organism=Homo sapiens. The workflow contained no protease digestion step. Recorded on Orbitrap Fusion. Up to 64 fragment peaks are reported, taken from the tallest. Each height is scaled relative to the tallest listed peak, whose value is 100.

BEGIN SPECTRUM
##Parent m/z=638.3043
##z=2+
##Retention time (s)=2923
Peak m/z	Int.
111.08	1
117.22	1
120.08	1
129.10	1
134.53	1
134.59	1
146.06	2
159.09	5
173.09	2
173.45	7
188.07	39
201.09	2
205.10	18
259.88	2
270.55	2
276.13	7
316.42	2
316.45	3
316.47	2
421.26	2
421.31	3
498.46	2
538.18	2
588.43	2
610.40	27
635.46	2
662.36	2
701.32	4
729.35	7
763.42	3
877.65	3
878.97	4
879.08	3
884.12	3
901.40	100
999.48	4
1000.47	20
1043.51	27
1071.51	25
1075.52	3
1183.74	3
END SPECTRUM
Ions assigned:
205.10 → y1
276.13 → y2
1075.52 → y10
201.09 → b2
729.35 → b7
901.40 → b9
1000.47 → b10
1071.51 → b11
173.09 → a2
1043.51 → a11
159.09 → imm. W
Candidate peptides:
#1 AELSRGDGDVAW, probability 90%
Calculated monoisotopic mass: 1274.5891 Da | Matched intensity: 62% | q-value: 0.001 | Source protein: Peptide-N(4)-(N-acetyl-beta-glucosaminyl)asparagine amidase (NGLY1, Q96IV0) | Precursor neutral mass: 1274.594 Da | Order not shown by the fragments: A1-E2, L3-D7, G8-D9